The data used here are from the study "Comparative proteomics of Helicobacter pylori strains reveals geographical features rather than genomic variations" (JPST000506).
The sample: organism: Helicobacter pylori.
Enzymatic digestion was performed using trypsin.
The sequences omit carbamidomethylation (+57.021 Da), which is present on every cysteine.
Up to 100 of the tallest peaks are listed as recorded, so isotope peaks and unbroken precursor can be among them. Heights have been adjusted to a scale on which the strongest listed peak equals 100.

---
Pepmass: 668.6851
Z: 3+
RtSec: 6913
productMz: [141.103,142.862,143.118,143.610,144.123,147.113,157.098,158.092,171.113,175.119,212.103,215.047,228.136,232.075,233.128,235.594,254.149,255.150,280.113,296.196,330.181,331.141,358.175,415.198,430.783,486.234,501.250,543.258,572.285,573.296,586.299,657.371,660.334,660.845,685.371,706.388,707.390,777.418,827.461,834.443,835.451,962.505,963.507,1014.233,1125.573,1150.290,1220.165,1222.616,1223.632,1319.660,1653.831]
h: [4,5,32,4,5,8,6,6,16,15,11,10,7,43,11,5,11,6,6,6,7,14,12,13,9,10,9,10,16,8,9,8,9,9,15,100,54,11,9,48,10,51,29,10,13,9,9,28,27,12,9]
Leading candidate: ACLGVALPPYGAGAPTYAVR
Estimated probability: 0.99
Elemental formula: C91H142N24O25S
Theoretical neutral mass: 2003.0299 Da
Matched intensity: 75%
Bonds covered: 11 of 19
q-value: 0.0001
Annotated peaks:
ion	m/z
y1	175.119
y6	706.388
y7	777.418
y8	834.443
y10	962.505
y11	1125.573
y12	1222.616
y13	1319.660
y13++	660.334
b2	232.075
b5	501.250
b6	572.285
b7	685.371
y1-NH3	158.092
a7	657.371
int. LG-CO	143.118
int. GV	157.098
int. LG	171.113
int. GVA	228.136
int. CLG	331.141
int. PPY	358.175
int. PPYG	415.198
int. PPYGA	486.234
int. PPYGAG	543.258
int. LG-CO isotope	144.123
y6 isotope	707.390
y8 isotope	835.451
y10 isotope	963.507